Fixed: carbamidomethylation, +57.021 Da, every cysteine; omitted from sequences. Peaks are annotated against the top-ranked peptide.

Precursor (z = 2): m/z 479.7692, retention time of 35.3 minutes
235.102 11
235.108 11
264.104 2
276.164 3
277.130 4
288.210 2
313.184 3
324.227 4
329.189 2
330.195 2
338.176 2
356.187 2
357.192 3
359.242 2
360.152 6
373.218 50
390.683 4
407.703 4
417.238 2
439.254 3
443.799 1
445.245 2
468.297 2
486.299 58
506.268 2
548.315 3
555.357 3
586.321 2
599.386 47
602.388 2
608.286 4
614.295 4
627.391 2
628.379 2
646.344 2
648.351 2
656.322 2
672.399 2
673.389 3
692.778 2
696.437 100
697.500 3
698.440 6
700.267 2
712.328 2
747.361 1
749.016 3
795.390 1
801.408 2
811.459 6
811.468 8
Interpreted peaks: 276.16 is y2, 373.22 is y3, 486.30 is y4, 599.39 is y5, 696.44 is y6, 811.47 is y7, 360.15 is b3, 586.32 is b5, 356.19 is y3-NH3, 468.30 is y4-H2O, 235.11 is a2, 324.23 is PLL internal, 439.25 is DPLL internal
Putative IDs:
- FDPLLPTR (confidence 99%)
Modified residues: none
Theoretical neutral mass: 957.5284 Da
Cleavages seen: 6 of 7
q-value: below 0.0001
Protein: LPS-assembly protein LptD (lptD, A0A0H3CA88)
Residues: 645-652
Measured neutral mass: 957.524 Da
Specificity: one end was not made by the enzyme

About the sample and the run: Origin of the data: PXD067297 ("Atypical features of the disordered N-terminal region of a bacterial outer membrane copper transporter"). The material is from Caulobacter vibrioides NA1000. Sample details: strain: NA1000; medium: PYE. The protein sample was treated with trypsin for digestion. The experiment used timsTOF Pro as its mass spectrometer.